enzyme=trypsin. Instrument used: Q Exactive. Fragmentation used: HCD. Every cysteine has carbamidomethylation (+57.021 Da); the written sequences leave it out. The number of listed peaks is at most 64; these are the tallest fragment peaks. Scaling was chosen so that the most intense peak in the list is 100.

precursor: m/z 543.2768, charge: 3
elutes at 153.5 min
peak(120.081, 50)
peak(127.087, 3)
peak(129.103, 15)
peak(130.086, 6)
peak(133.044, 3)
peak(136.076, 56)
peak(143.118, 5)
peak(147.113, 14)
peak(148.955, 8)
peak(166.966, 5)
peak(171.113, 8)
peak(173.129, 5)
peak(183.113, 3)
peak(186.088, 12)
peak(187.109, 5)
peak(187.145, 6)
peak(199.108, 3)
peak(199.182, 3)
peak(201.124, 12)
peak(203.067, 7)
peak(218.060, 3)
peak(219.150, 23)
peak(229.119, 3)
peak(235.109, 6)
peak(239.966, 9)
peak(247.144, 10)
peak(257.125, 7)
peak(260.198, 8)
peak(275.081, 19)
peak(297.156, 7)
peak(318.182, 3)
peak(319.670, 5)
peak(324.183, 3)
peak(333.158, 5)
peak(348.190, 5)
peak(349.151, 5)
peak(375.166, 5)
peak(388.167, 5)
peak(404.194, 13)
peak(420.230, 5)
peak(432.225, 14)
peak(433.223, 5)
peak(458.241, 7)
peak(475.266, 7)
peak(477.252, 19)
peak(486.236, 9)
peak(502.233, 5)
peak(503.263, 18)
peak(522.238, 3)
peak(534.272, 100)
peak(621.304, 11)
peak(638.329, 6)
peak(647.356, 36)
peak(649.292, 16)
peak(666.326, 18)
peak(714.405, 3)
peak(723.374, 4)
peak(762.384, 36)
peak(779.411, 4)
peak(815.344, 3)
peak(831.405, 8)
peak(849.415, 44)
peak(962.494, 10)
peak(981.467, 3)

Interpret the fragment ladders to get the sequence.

The precursor is at m/z 543.2768, its charge is 3+, and its neutral mass is 1626.809 Da.

We read the y series from the C-terminus, starting from water plus a proton (19.018):
y1 147.113: +128.095 = K
y2 260.198: +113.085 = L/I
y3 420.230: +160.032 = C(+57.02)
y4 477.252: +57.022 = G
y5 534.272: +57.020 = G
y6 647.356: +113.084 = L/I
y7 762.384: +115.028 = D
y8 849.415: +87.031 = S
y9 962.494: +113.079 = L/I
End of the y ladder to MH+: 665.32 = a gap, not read here

In the b series, reading runs from the N-terminus and begins at a proton (1.007):
b2 247.144: +246.137 = a gap that may be F + V (this step gives no order)
b3 318.182: +71.038 = A
b4 432.225: +114.043 = N
b5 503.263: +71.038 = A
b6 666.326: +163.063 = Y
b7 779.411: +113.085 = L/I
b9 981.467: +202.056 = a gap that may be D + S (this step gives no order)

So far the sequence reads <246.137>ANAYLSDLGGCLK, with masses in place of the unread parts. L is written for L/I.

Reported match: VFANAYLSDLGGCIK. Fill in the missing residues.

- VF: calculated 246.137, observed 246.137
The whole peptide comes to 1626.808 Da, against 1626.809 measured.

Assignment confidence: 0.99
Fragment assignments: y1 +K 147.113 | y2 +I 260.198 | y3 +C 420.230 | y4 +G 477.252 | y5 +G 534.272 | y6 +L 647.356 | y6++ 324.183 | y7 +D 762.384 | y8 +S 849.415 | y9 +L 962.494 | b2 +VF 247.144 | b3 +A 318.182 | b4 +N 432.225 | b5 +A 503.263 | b6 +Y 666.326 | b7 +L 779.411 | b9 +SD 981.467 | y1-H2O 129.103 | y1-NH3 130.086 | y8-H2O 831.405 | b5-NH3 486.236 | a2 219.150 | a5 475.266 | a6 638.329 | int LG-CO 143.118 | int LG 171.113 | int LS-CO 173.129 | int LS-H2O 183.113 | int AN 186.088 | int LS 201.124 | int SD 203.067 | int GC 218.060 | int DL 229.119 | int AY 235.109 | int ANA 257.125 | int GGC 275.081 | int FAN 333.158 | int AYL 348.190 | int NAY 349.151 | int LGGC 388.167 | int FANA 404.194 | imm. F 120.081 | imm. C(cam) 133.044 | imm. Y 136.076